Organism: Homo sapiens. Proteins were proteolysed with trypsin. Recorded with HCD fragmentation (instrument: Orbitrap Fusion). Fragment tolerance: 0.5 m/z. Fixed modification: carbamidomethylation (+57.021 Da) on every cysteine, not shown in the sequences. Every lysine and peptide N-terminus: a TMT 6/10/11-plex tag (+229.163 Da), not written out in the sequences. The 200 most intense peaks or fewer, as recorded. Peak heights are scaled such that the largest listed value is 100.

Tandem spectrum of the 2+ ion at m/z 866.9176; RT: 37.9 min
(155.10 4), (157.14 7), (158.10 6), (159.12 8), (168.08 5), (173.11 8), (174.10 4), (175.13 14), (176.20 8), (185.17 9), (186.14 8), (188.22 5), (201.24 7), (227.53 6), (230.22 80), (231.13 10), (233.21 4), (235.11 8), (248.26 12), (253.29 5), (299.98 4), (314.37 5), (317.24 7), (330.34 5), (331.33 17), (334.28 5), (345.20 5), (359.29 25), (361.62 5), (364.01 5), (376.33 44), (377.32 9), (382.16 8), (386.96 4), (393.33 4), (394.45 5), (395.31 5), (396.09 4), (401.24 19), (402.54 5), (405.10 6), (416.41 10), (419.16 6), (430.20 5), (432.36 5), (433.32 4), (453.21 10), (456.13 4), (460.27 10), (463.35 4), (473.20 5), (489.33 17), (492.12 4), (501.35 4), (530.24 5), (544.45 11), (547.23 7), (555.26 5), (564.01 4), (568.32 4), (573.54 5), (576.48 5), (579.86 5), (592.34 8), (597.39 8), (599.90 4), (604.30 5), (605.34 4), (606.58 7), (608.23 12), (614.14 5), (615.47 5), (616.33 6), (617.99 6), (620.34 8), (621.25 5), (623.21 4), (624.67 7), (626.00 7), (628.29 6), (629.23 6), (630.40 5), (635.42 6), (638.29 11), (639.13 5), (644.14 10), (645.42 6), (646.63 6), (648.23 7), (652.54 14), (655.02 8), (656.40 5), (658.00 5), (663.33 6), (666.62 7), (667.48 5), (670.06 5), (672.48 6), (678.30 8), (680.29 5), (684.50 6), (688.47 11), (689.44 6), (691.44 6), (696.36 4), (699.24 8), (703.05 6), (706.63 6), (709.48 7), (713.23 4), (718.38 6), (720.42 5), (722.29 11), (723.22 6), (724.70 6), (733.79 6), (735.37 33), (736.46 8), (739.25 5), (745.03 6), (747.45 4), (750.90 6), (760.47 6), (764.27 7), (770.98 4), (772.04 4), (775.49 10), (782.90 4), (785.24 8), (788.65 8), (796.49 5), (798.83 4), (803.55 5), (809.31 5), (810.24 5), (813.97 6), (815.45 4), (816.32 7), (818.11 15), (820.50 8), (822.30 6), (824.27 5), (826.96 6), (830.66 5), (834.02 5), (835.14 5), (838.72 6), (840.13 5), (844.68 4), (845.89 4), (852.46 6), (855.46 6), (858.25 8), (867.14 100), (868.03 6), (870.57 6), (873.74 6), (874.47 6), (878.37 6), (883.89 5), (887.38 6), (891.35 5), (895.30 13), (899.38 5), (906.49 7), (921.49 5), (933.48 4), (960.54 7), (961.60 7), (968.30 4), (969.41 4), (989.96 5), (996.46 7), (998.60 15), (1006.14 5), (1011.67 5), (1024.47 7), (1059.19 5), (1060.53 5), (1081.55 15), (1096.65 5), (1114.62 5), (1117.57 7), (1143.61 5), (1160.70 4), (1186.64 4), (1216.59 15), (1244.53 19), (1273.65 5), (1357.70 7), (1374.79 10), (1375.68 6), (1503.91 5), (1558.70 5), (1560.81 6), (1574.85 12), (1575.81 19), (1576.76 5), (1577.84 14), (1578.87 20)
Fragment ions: 331.33 (a1) | 359.29 (b1) | 376.33 (y1) | 377.32 (y1+i) | 432.36 (a2) | 460.27 (b2) | 489.33 (y2) | 592.34 (a3) | 620.34 (b3) | 635.42 (y3-NH3) | 652.54 (y3) | 691.44 (y4-H2O) | 709.48 (y4) | 735.37 (b4) | 736.46 (b4+i) | 820.50 (y5-H2O) | 858.25 (p-H2O²⁺) | 895.30 (b5) | 996.46 (a6) | 998.60 (y6) | 1024.47 (b6) | 1081.55 (b7) | 1244.53 (b8) | 1273.65 (y8) | 1374.79 (y9) | 1375.68 (y9+i)
Top candidate: ETCDCEGYLK [very strong]
Mods: only the fixed ones
Elemental formula: C67[13C]8H119N15[15N]2O25S2
Monoisotopic mass: 1731.8214 Da
Intensity explained: 21%
Cleavages seen: 9 of 9
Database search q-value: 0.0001
Source protein: MAGUK p55 subfamily member 3 (MPP3, Q13368)
Location: 323-332
Species: Homo sapiens
Precursor neutral mass: 1731.821 Da
Order taken from the database: none